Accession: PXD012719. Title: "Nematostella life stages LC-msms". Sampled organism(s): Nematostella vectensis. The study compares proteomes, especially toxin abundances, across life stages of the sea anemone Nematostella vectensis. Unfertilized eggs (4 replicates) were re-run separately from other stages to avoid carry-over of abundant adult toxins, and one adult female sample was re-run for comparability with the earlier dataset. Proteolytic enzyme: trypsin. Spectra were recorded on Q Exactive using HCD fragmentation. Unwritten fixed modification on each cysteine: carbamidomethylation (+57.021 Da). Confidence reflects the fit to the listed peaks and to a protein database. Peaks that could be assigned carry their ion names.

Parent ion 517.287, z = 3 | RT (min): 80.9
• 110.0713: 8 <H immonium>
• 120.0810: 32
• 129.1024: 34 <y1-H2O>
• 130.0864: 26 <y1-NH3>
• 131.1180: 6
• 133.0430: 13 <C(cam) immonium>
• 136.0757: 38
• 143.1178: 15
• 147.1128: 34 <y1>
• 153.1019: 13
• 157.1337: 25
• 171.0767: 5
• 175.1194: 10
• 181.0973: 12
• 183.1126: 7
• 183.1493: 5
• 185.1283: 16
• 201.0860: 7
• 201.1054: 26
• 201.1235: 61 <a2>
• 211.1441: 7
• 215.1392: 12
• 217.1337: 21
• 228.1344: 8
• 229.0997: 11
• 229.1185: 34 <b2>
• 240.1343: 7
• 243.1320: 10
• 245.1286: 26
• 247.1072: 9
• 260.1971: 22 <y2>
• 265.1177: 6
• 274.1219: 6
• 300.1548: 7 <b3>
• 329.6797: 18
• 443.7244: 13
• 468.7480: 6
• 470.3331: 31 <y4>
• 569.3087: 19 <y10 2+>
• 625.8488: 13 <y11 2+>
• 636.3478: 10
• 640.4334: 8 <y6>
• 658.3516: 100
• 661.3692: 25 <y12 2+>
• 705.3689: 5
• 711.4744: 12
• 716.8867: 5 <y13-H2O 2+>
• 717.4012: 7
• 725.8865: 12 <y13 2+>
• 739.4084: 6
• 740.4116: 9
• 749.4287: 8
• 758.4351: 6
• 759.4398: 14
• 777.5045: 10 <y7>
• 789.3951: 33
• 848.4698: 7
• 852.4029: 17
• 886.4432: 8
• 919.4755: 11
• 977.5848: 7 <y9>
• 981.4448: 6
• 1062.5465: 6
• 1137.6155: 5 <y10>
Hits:
- VEALCAEHGIPLLK [99%]
Mods: only the fixed ones; Formula: C69H116N18O20S; Calculated monoisotopic mass: 1548.8334 Da; Explained intensity: 37%; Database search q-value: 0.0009; Source protein: 40S ribosomal protein S12 (NEMVEDRAFT_v1g171532, A7SK96); Location: 72-85; Organism: Nematostella vectensis